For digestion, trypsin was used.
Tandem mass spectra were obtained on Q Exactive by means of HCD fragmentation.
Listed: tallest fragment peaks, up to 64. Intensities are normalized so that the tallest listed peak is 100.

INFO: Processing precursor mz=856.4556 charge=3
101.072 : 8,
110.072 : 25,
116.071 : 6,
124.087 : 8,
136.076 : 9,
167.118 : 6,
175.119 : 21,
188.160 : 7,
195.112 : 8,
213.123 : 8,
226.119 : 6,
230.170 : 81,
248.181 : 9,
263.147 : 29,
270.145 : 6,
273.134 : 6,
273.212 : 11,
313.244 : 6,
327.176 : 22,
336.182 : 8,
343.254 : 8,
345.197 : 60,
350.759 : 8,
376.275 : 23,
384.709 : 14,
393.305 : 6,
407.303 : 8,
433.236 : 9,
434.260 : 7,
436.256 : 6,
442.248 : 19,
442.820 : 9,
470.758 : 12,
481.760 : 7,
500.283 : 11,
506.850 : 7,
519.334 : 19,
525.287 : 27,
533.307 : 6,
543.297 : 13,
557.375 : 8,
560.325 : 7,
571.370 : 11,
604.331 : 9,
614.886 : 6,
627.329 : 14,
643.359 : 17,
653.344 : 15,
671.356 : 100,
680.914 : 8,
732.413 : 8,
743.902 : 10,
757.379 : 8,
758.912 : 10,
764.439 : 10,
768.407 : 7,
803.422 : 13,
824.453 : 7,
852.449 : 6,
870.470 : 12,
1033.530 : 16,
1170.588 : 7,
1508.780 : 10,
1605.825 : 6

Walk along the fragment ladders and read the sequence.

Precursor m/z 856.4556, charge 3+, neutral mass 2566.345 Da.

The y ladder begins at 19.018 (water plus a proton) and is read from the C-terminus:
y1 175.119: +156.101 = R
y(n) 500.283: +325.164 = a gap (residues unknown)
y(n) 757.379: +257.096 = a gap consistent with C(+57.02) + P, or E + Q
y(n) 870.470: +113.091 = L/I
y(n) 1033.530: +163.060 = Y
y(n) 1170.588: +137.058 = H
y(n) 1508.780: +338.192 = a gap (residues unknown)
y(n) 1605.825: +97.045 = P
From the end of the y ladder to the whole peptide (MH+): 961.53 = a gap (residues unknown)

b series, N-terminal end first, starting from the mass of a proton (1.007):
b1 345.197: +344.190 = D with the terminal +229.16
b2 442.248: +97.051 = P
b3 543.297: +101.049 = T
b4 671.356: +128.059 = Q
b5 768.407: +97.051 = P

Joining the ladders at b 768.407 and y 1605.825: 194.13 = a gap (residues unknown)

Result: [+229.1629]-DPTQP<194.13>P<338.192>HYL<257.096><325.164>R, incomplete where a mass is shown. L stands for leucine or isoleucine, which have the same mass.

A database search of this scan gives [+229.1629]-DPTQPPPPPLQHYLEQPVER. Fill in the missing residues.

194.13 = PP (calculated 194.106)
338.192 = PLQ (calculated 338.195)
257.096 = EQ (calculated 257.101)
325.164 = PVE (calculated 325.164)
The whole peptide comes to 2566.338 Da, against 2566.345 measured.

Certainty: secure, 99%
Matched peaks:
- 175.119: y1
- 500.283: y4
- 757.379: y6
- 870.470: y7
- 1033.530: y8
- 1170.588: y9
- 1508.780: y12
- 1605.825: y13
- 803.422: y13(2+)
- 345.197: b1
- 442.248: b2
- 543.297: b3
- 671.356: b4
- 768.407: b5
- 852.449: y7-H2O
- 525.287: b3-H2O
- 653.344: b4-H2O
- 758.912: b12-H2O(2+)
- 643.359: a4
- 167.118: internal PP-CO
- 195.112: internal PP
- 226.119: internal QP
- 436.256: internal PPLQ
- 533.307: internal PPPLQ
- 101.072: imm. Q
- 110.072: imm. H
- 136.076: imm. Y
- 230.170: whole tag